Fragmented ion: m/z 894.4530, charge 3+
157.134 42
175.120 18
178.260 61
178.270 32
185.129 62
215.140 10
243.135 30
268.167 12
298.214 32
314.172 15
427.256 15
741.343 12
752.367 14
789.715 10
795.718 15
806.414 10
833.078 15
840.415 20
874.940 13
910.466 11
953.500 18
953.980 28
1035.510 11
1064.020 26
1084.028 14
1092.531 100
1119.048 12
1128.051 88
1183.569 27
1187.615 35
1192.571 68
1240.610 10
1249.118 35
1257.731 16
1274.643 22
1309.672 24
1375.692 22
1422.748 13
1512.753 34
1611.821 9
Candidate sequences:
  ALLEAGGYSAHVHTSPHLVNWHER - 99%
Formula: C120H177N37O34; Calculated monoisotopic mass: 2680.3259 Da; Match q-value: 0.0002; Organism: Rhizobium etli; Measured neutral mass: 2680.337 Da
Fragment assignments:
y1 175.120
y5 741.343
y6 840.415
y7 953.500
y9 1187.615
y10 1274.643
y11 1375.692
y12 1512.753
y13 1611.821
y13^2+ 806.414
y14^2+ 874.940
y15^2+ 910.466
y16^2+ 953.980
y17^2+ 1035.510
y18^2+ 1064.020
y19^2+ 1092.531
y20^2+ 1128.051
y21^2+ 1192.571
y22^2+ 1249.118
y22^3+ 833.078
b2 185.129
b3 298.214
b4 427.256
y19-NH3^2+ 1084.028
y20-H2O^2+ 1119.048
y21-H2O^2+ 1183.569
y22-NH3^2+ 1240.610
a2 157.134
int(LE-CO) 215.140
int(LE) 243.135
int(LEA) 314.172

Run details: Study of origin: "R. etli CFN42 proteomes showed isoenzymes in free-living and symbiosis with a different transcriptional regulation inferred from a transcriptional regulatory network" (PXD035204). Sample species: Rhizobium etli CFN 42. Conditions of this sample: strain: CFN42; material: bacteroids from root nodules; setting: symbiosis with Phaseolus vulgaris; time: 18 days post-inoculation. Peptides were produced with trypsin as the protease. These are HCD spectra acquired on LTQ.